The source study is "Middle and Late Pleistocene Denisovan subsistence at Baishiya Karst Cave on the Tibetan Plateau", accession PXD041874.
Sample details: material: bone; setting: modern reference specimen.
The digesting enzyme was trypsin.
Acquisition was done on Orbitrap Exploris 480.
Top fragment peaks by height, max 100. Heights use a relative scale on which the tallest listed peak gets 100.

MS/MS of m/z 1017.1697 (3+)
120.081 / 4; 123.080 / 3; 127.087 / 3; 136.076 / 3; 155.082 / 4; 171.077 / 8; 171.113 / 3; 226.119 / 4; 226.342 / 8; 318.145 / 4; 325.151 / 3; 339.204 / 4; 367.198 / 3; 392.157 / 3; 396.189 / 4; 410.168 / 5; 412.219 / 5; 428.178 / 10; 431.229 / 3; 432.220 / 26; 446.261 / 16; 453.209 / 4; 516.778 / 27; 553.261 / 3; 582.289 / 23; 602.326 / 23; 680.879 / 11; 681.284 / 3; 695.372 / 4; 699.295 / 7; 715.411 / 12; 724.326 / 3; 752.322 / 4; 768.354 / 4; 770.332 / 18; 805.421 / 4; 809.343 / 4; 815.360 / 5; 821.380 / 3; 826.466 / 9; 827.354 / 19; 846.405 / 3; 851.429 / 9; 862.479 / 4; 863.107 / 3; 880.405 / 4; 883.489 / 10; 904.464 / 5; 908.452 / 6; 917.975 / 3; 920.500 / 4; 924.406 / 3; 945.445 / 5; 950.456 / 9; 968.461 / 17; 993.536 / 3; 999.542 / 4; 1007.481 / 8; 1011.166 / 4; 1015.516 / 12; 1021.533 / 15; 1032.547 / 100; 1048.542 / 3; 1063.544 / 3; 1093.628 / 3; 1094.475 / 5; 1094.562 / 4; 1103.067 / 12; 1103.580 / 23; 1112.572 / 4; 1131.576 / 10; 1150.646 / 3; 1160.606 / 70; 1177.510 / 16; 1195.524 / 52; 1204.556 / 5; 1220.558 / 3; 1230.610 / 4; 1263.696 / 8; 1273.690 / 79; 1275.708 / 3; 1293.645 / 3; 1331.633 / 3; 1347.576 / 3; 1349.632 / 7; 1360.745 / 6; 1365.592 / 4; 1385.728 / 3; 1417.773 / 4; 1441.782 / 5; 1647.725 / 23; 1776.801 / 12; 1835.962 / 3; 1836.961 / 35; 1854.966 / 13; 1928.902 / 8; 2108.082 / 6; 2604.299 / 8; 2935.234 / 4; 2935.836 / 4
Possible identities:
1) GPSGEP[Oxidation]GTAGPP[Oxidation]GTP[Oxidation]GP[Oxidation]QGLLGAP[Oxidation]GFLGLP[Oxidation]GSR (favoured)
Measured neutral mass: 3048.487 Da
Labelled peaks: 120.081 immonium F | 127.087 a2 | 155.082 b2 | 171.077 int P[Oxidation]G | 171.113 int GL | 226.119 int AGP | 318.145 int P[Oxidation]GF | 325.151 int GPP[Oxidation]G | 410.168 b5-H2O | 412.219 int P[Oxidation]QGL | 428.178 b5 | 431.229 int P[Oxidation]GFL | 432.220 y4 | 516.778 y10++ | 582.289 int P[Oxidation]GP[Oxidation]QGL | 602.326 y6 | 681.284 b8-H2O | 699.295 b8 | 715.411 y7 | 752.322 b9-H2O | 770.332 b9 | 809.343 b10-H2O | 827.354 b10 | 862.479 y8 | 924.406 b11 | 1011.166 precursor-H2O+++ | 1015.516 y10-NH3 | 1032.547 y10 | 1063.544 y22++ | 1094.475 b13 | 1103.067 y23-H2O++ | 1103.580 y11 | 1131.576 y24-H2O++ | 1160.606 y12 | 1177.510 b14-H2O | 1195.524 b14 | 1273.690 y13 | 1347.576 b16-H2O | 1365.592 b16 | 1776.801 b20 | 1836.961 y19-H2O | 1854.966 y19 | 1928.902 b22-H2O | 2108.082 y22-H2O | 2604.299 y28-H2O